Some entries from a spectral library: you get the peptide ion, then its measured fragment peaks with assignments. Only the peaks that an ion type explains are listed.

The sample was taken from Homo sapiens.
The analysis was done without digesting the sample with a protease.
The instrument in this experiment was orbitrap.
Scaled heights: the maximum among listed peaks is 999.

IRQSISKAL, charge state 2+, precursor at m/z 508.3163
112.087, Intensität 23 imm R-NH3
132.102, Intensität 322 y1
185.129, Intensität 26 y2-H2O
198.124, Intensität 103 SK-H2O internal
201.124, Intensität 27 y4-NH3++
203.139, Intensität 213 y2
216.098, Intensität 40 QS internal
216.134, Intensität 440 SK internal
243.145, Intensität 32 b4++
253.166, Intensität 243 b2-NH3
269.161, Intensität 46 SKA-H2O internal
270.193, Intensität 99 b2
287.172, Intensität 21 SKA internal
331.234, Intensität 43 y3
343.204, Intensität 52 b6++
381.224, Intensität 55 b3-NH3
407.250, Intensität 25 b7++
457.288, Intensität 48 a4
467.274, Intensität 34 b4-H2O
468.257, Intensität 57 b4-NH3
485.283, Intensität 400 b4
499.803, Intensität 24 precursor-NH3++
570.372, Intensität 682 a5
580.357, Intensität 28 b5-H2O
598.367, Intensität 666 b5
657.404, Intensität 469 a6
667.388, Intensität 373 b6-H2O
685.399, Intensität 934 b6
795.483, Intensität 148 b7-H2O
813.494, Intensität 783 b7
856.538, Intensität 366 a8
866.520, Intensität 871 b8-H2O
884.531, Intensität 999 b8
885.522, Intensität 37 y8-NH3
902.544, Intensität 203 y8
1015.630, Intensität 214 precursor
Assignment confidence: confident, 99%